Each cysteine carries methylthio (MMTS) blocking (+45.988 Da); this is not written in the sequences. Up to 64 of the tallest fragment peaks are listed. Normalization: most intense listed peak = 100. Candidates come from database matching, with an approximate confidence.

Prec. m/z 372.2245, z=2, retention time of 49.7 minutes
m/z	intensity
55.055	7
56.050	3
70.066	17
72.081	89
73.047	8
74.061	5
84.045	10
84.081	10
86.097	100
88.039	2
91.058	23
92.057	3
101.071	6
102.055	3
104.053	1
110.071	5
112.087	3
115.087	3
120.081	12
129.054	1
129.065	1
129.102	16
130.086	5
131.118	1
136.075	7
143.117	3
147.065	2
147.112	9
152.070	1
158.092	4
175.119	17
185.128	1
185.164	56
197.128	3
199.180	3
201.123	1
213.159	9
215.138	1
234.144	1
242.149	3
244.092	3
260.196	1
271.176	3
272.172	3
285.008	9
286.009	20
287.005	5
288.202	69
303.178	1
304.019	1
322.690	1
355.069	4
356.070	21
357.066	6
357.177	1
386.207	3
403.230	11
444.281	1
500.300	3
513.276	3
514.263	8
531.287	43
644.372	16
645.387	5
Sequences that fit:
1. VLDAGIR, good, 90%
Molecular formula: C32H58N10O10 | Calculated monoisotopic mass: 742.4337 Da | Precursor error: +1.0 ppm | Bond coverage: 4 of 6 | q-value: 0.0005 | Taxon: Saccharomyces cerevisiae | Stretches of unproven order: D3-G5
Fragment ions:
55.055	7	none
56.050	3	none
70.066	17	none
72.081	89	Imm-V
73.047	8	none
74.061	5	none
84.045	10	none
84.081	10	none
86.097	100	Imm-L/I
88.039	2	Imm-D
91.058	23	none
92.057	3	none
101.071	6	int(AG-CO)
102.055	3	none
104.053	1	none
110.071	5	none
112.087	3	Imm-R-NH3
115.087	3	none
120.081	12	none
129.054	1	none
129.065	1	int(AG)
129.102	16	none
130.086	5	none
131.118	1	none
136.075	7	none
143.117	3	none
147.065	2	none
147.112	9	none
152.070	1	none
158.092	4	y1-NH3
175.119	17	y1
185.128	1	none
185.164	56	a2
197.128	3	none
199.180	3	none
201.123	1	none
213.159	9	b2
215.138	1	none
234.144	1	none
242.149	3	int(AGI)
244.092	3	int(DAG)
260.196	1	none
271.176	3	y2-NH3
272.172	3	none
285.008	9	none
286.009	20	none
287.005	5	none
288.202	69	y2
303.178	1	none
304.019	1	none
322.690	1	y6^2
355.069	4	none
356.070	21	none
357.066	6	none
357.177	1	int(LDAG)
386.207	3	none
403.230	11	none
444.281	1	none
500.300	3	none
513.276	3	y5-H2O
514.263	8	y5-NH3
531.287	43	y5
644.372	16	y6
645.387	5	none

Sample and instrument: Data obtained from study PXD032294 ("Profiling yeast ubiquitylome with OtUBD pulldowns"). Sample organism: Saccharomyces cerevisiae. Recorded for this sample: material: whole cell lysate, affinity pulldown eluate; medium: YPD; time: mid-exponential phase. Enzymatic digestion was performed using trypsin. Recorded on Q Exactive.